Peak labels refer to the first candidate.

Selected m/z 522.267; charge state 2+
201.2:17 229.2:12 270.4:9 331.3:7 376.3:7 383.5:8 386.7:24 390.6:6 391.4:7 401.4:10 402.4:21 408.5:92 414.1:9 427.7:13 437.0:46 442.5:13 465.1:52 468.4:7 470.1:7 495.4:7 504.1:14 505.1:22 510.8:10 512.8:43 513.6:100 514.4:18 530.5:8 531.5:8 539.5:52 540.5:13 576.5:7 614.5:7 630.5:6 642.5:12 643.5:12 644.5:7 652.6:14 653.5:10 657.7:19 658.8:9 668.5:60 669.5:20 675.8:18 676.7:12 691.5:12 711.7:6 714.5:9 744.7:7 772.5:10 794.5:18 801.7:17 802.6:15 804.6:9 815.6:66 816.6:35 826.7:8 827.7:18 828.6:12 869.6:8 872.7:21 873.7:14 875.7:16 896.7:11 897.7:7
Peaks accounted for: {"402.4": "y3 +NLR", "539.5": "y4 +H", "668.5": "y5 +E", "815.6": "y6 +F", "408.5": "y6^2", "465.1": "y7^2 +L", "229.2": "b2 +DL", "376.3": "b3 +F", "642.5": "b5 +EH", "869.6": "b7 +NL", "201.2": "a2", "270.4": "y4^2 or y2-H2O", "513.6": "prec-H2O^2", "540.5": "y4 iso1", "669.5": "y5 iso1", "816.6": "y6 iso1"}
First choice: DLFEHNLR
Match probability: 99%
Elemental formula: C46H70N14O14 | Explained intensity: 48% | Cleavages seen: 6 of 7 | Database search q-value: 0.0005 | Measured neutral mass: 1042.519 Da | Residues the ladder does not order: N6-L7

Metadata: The sample comes from Selaginella moellendorffii. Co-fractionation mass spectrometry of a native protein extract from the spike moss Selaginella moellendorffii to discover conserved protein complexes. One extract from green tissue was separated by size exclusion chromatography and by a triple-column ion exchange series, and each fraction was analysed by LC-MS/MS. Sample conditions: run type: fraction series; material: green tissue; extract: native protein extract, size exclusion chromatography; fraction: SEC fraction 23. Cleavage enzyme: trypsin. Instrument = Orbitrap Fusion Lumos. MS2 resolution: low (0.5 m/z tolerance).